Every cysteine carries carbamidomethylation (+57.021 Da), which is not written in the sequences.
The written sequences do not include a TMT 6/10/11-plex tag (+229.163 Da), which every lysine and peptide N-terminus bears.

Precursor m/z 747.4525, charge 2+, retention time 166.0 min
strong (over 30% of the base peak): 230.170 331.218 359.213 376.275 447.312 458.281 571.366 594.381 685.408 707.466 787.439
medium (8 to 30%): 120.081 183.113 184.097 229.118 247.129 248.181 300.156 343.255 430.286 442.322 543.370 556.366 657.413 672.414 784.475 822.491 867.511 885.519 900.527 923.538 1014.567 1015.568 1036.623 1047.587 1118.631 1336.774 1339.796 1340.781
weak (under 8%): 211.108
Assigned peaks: y1 +K at 376.275, y2 +A at 447.312, y3 +F at 594.381, y4 +I at 707.466, y5 +D at 822.491, y6 +T at 923.538, y7 +L at 1036.623, b1 +E at 359.213, b2 +V at 458.281, b3 +L at 571.366, b4 +T at 672.414, b5 +D at 787.439, b6 +I at 900.527, b7 +F at 1047.587, b8 +A at 1118.631, a1 at 331.218, a2 at 430.286, a3 at 543.370, int DI at 229.118, Imm-F at 120.081, tag ion at 230.170
Suggested sequence: EVLTDIFAK
Probability correct: 99%
Runners-up: none in contention
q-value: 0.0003 | Species: Homo sapiens | Neutral mass: 1492.890 Da | Stretches of unproven order: none

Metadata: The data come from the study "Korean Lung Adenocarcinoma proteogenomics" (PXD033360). The sample comes from Homo sapiens. The sample: material: lung tissue; clinical group: never-smoker lung adenocarcinoma without EGFR or ALK alteration; extract: tryptic peptides, high-pH reversed-phase fraction, global proteome; fraction: 11. Digestion of the proteins employed trypsin. MS2 spectra: HCD, acquired on Q Exactive.